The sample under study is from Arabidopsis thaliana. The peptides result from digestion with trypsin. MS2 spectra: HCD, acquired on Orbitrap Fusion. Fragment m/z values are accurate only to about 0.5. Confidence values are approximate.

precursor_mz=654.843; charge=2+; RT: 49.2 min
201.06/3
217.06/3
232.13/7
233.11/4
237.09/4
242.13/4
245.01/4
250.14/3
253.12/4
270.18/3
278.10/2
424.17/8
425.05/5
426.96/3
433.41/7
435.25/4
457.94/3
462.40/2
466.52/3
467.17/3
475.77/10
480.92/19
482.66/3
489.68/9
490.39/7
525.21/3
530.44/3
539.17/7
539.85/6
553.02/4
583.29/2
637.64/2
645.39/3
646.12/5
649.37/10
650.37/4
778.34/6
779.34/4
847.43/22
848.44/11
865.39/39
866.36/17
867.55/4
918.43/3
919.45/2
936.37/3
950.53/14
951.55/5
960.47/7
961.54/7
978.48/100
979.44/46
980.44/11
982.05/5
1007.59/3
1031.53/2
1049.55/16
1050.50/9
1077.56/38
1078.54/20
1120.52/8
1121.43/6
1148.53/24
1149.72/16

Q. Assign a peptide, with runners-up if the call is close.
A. LRYTDESLVAAA (99%)

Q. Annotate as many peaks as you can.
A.
  232.13 y3
  242.13 a2
  253.12 b2-NH3
  270.18 b2
  480.92 b8-H2O²⁺
  489.68 b8²⁺
  649.37 b5
  650.37 b5 iso1
  778.34 b6
  847.43 b7-H2O
  848.44 b7-H2O iso1
  865.39 b7
  866.36 b7 iso1
  950.53 a8
  960.47 b8-H2O
  978.48 b8
  979.44 b8 iso1
  1049.55 a9
  1077.56 b9
  1078.54 b9 iso1
  1120.52 a10
  1148.53 b10
  1149.72 b10 iso1

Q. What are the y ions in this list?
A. y3.